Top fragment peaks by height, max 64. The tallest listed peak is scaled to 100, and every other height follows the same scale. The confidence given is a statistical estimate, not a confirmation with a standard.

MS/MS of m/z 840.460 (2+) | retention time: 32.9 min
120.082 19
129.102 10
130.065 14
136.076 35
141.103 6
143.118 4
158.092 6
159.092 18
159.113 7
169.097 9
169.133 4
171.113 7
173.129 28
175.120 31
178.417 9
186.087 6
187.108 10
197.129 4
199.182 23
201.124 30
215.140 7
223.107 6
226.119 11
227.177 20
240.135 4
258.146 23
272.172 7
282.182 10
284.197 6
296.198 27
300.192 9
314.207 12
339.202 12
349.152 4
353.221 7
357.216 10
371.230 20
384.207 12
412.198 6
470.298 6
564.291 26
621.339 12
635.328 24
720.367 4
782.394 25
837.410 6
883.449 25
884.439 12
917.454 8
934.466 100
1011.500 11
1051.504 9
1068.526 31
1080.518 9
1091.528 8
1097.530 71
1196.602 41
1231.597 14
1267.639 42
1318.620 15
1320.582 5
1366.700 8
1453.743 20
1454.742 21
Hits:
1) ILSVAVYPSEFGLER - confident, 99%
Mods: none
Monoisotopic mass: 1678.8930 Da
Intensity explained: 65%
Bond coverage: 9 of 14
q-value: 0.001
Order not shown by the fragments: S9-E10, F11-E14
What each peak is:
120.082 19 imm F
129.102 10 none
130.065 14 none
136.076 35 imm Y
141.103 6 none
143.118 4 int VA-CO
158.092 6 y(1)-NH3
159.092 18 none
159.113 7 int SV-CO
169.097 9 int SV-H2O
169.133 4 none
171.113 7 int VA
173.129 28 int LS-CO
175.120 31 y(1)
178.417 9 none
186.087 6 none
187.108 10 int SV
197.129 4 none
199.182 23 a(2)
201.124 30 int LS
215.140 7 none
223.107 6 none
226.119 11 none
227.177 20 b(2)
240.135 4 int SVA-H2O
258.146 23 int SVA
272.172 7 none
282.182 10 int LSV-H2O
284.197 6 none
296.198 27 b(3)-H2O
300.192 9 int LSV
314.207 12 b(3)
339.202 12 none
349.152 4 none
353.221 7 none
357.216 10 int SVAV
371.230 20 int LSVA
384.207 12 none
412.198 6 none
470.298 6 none
564.291 26 none
621.339 12 y(5)
635.328 24 none
720.367 4 none
782.394 25 none
837.410 6 y(7)
883.449 25 none
884.439 12 none
917.454 8 none
934.466 100 y(8)
1011.500 11 none
1051.504 9 none
1068.526 31 none
1080.518 9 y(9)-NH3
1091.528 8 none
1097.530 71 y(9)
1196.602 41 y(10)
1231.597 14 none
1267.639 42 y(11)
1318.620 15 none
1320.582 5 none
1366.700 8 y(12)
1453.743 20 y(13)
1454.742 21 y(13) M+1

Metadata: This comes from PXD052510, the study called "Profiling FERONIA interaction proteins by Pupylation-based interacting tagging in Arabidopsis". Species of origin: Arabidopsis thaliana. The sample: strain: Col-0; extract: anti-FLAG immunoprecipitation of pupylated proteins. Proteolysis: trypsin. Instrument: Orbitrap Fusion Lumos, HCD.